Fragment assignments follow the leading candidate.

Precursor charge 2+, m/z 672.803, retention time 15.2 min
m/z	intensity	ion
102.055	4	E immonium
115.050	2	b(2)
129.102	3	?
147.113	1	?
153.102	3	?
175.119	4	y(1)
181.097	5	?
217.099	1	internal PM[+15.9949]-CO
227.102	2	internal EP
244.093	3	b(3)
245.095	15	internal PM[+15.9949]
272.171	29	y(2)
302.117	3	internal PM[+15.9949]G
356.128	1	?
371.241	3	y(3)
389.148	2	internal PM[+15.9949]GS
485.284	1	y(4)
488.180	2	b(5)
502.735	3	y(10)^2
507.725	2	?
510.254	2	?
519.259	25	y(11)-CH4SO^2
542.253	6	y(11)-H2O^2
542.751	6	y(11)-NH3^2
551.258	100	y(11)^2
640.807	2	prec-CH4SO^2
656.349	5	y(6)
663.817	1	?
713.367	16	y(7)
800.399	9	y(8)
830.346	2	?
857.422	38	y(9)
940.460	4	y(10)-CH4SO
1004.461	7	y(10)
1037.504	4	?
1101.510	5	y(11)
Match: GGEPM[+15.9949]GSGGNNVPR - very strong
Modifications: oxidation on M5 | Formula: C52H85N19O21S | Monoisotopic mass: 1343.5888 Da | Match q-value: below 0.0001 | Order not shown by the fragments: G9-N10

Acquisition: The sample was taken from Nasonia vitripennis. Protease used: trypsin. Tandem mass spectra were obtained on Q Exactive HF.